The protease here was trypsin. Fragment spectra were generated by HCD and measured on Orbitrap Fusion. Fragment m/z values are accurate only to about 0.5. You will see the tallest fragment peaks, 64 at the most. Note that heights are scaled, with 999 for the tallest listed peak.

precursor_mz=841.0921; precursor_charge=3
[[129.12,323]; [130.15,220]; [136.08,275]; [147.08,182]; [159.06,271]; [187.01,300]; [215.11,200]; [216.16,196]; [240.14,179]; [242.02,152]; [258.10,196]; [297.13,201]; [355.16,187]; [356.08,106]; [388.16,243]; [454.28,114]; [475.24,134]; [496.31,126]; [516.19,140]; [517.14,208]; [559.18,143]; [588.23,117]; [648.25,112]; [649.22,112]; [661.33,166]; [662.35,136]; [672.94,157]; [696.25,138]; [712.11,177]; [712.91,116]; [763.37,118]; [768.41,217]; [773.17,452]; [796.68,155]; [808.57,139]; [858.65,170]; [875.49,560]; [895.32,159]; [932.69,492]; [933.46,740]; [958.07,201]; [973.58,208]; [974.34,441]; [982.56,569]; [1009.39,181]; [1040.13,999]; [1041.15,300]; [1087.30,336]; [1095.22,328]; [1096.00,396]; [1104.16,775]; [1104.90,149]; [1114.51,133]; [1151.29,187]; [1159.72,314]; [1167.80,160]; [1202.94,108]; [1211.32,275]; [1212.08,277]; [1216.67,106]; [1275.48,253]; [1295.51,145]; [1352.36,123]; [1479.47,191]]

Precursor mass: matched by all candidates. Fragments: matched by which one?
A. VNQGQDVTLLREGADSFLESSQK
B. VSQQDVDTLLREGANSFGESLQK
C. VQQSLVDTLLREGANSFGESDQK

B, sequence VSQQDVDTLLREGANSFGESLQK. b and y ions with a match: 4 for A, 17 for B and 7 for C.

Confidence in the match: 0.99
Explained peaks: [(147.08, "y1"), (388.16, "y3"), (475.24, "y4"), (661.33, "y6"), (808.57, "y7"), (895.32, "y8"), (1009.39, "y9"), (712.11, "y13++"), (768.41, "y14++"), (875.49, "y16++"), (933.46, "y17++"), (982.56, "y18++"), (1040.13, "y19++"), (1104.16, "y20++"), (1212.08, "y22++"), (187.01, "b2"), (129.12, "y1-H2O"), (258.10, "y2-NH3"), (973.58, "y18-H2O++"), (1095.22, "y20-H2O++"), (297.13, "b3-H2O"), (159.06, "a2")]